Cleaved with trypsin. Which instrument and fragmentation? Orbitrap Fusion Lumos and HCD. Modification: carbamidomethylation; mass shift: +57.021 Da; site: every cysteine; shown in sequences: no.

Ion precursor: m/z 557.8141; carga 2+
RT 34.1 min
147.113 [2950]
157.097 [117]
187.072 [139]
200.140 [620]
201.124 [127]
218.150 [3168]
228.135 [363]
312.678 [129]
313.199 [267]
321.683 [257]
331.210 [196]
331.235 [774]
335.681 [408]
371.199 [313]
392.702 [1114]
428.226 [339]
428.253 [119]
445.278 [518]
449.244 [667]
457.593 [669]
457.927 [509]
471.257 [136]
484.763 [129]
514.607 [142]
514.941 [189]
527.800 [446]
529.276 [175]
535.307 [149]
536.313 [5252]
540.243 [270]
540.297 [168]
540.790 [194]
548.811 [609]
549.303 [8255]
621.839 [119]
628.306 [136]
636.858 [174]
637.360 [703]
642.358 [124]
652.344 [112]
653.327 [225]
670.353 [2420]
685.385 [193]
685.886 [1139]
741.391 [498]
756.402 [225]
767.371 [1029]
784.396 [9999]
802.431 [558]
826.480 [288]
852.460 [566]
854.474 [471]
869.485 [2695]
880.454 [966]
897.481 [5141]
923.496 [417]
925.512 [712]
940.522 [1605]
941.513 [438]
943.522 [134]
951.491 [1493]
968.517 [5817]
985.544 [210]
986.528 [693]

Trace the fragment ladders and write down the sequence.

The uncharged mass of the precursor at m/z 557.8141 (2+) is 1113.614 Da.

y ladder, starting at 19.018 for water plus a proton, read from the C-terminus:
y1 147.113: +128.095 = K
y2 218.150: +71.037 = A
y3 331.235: +113.085 = L/I
y4 445.278: +114.043 = N
y(n) 802.431: +357.153 = an unread stretch
Step from the last y ion to MH+: 312.19 = maybe R + R

Here is the b series, read from the N-terminus and starting from a proton (1.007):
b(n) 157.097: +156.090 = possibly R, or G + V (order not shown)
b(n) 313.199: +156.102 = R
b(n) 428.226: +115.027 = D
b(n) 670.353: +242.127 = possibly E + L/I, or K + N (order not shown)
b(n) 784.396: +114.043 = N
b(n) 897.481: +113.085 = L/I
b(n) 968.517: +71.036 = A
Delta (MH+ - H2O - last b): 128.09 = K

Sequence with mass gaps: {156.090}RD{242.127}NLAK. Leu and Ile weigh the same, so both are written L.

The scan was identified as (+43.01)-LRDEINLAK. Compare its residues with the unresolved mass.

The gap of 156.090 is (+43.01)-L, calculated 156.090.
The gap of 242.127 is EI, calculated 242.127.
Peptide mass: 1113.614 Da (calculated).

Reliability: 0.85
Annotated peaks: {"y1": 147.11, "b1": 157.10, "y2-H2O": 200.14, "y2-NH3": 201.12, "y2": 218.15, "internal IN": 228.14, "b2": 313.20, "y3": 331.24, "b5²⁺": 335.68, "b6²⁺": 392.70, "b3": 428.23, "y4-NH3": 428.25, "y4": 445.28, "b7²⁺": 449.24, "y8-NH3²⁺": 471.26, "b8²⁺": 484.76, "b4-NH3": 540.24, "parent-H2O²⁺": 548.81, "parent-NH3²⁺": 549.30, "a5": 642.36, "b5-H2O": 652.34, "b5-NH3": 653.33, "b5": 670.35, "a6": 756.40, "b6-NH3": 767.37, "b6": 784.40, "y7": 802.43, "a7": 869.49, "b7-NH3": 880.45, "b7": 897.48, "y8-H2O": 940.52, "y8-NH3": 941.51, "b8-NH3": 951.49, "b8": 968.52}